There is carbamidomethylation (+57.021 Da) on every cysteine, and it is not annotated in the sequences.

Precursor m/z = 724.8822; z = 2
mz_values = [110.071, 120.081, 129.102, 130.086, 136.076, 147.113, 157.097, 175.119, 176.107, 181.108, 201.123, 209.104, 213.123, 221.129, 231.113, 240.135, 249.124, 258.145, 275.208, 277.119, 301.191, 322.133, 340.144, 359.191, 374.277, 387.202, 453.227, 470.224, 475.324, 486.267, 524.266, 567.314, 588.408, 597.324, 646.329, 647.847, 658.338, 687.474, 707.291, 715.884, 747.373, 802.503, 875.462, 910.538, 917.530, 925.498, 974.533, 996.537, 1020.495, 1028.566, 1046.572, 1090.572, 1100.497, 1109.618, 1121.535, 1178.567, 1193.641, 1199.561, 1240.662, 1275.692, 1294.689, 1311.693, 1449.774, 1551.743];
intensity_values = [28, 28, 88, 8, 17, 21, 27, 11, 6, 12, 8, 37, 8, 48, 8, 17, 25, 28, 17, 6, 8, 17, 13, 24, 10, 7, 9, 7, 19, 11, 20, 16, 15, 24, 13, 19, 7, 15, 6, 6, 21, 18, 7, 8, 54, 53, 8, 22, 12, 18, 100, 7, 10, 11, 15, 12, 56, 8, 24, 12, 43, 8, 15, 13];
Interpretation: HAMIAPGLGLEPDK
Reliability: 99%
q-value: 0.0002
Observed mass: 1447.750 Da
Peak annotations: 110.071 is imm(H); 129.102 is y1-H2O; 130.086 is y1-NH3; 147.113 is y1; 181.108 is a2; 209.104 is b2; 322.133 is b3-H2O; 340.144 is b3; 359.191 is y3; 387.202 is internal AMIA; 453.227 is b4; 470.224 is y4-H2O; 524.266 is b5; 567.314 is internal PGLGLE; 658.338 is y6; 715.884 is precursor-H2O++; 925.498 is y9; 996.537 is y10; 1090.572 is b11; 1109.618 is y11; 1240.662 is y12; 1311.693 is y13

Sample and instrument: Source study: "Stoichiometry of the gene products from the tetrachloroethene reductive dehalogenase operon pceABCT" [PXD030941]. Proteins were subjected to digestion with trypsin. These spectra were measured on Orbitrap Exploris 480.